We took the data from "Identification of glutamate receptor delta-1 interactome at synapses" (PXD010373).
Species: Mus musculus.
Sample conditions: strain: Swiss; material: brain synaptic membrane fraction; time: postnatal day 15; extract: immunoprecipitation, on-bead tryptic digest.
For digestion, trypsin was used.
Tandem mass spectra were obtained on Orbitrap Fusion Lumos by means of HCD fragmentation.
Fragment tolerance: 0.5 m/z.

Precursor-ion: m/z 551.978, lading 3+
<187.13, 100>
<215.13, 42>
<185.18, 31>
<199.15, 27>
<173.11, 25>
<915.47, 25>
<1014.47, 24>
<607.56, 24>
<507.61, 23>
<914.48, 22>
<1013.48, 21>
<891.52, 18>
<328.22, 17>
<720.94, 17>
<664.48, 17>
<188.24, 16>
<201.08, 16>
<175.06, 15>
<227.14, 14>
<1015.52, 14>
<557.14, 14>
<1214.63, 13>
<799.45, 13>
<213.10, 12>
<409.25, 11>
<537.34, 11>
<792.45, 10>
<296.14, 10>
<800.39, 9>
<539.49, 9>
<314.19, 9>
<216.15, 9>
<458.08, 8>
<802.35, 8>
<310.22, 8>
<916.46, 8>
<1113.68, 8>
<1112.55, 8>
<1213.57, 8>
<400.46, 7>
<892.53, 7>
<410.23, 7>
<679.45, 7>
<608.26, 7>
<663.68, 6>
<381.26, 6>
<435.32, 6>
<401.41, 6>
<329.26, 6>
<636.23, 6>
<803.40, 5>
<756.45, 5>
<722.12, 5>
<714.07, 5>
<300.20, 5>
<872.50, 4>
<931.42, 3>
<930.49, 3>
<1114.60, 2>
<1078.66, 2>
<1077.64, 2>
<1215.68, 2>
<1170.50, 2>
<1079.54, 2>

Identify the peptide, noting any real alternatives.
TLLLTVVDFDKFSR (prob. 0.99)

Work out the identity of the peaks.
187.13: a(2)
215.13: b(2)
607.56: y(10)^2
507.61: y(8)^2
914.48: y(7)
1013.48: y(8)
328.22: b(3)
175.06: y(1)
557.14: y(9)^2
799.45: y(6)
409.25: y(3)
537.34: y(4)
458.08: y(7)^2
310.22: b(3)-H2O
1112.55: y(9)
1213.57: y(10)
300.20: a(3)

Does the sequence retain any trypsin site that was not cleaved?
Missed cleavages: 1; C-terminal to K11.

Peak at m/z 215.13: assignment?
Assignment for m/z 215.13: b(2), i.e. the first 2 residues (TL), charge 1+.

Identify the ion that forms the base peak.
m/z 187.13 = a(2); the first 2 residues (TL), charge 1+, minus CO.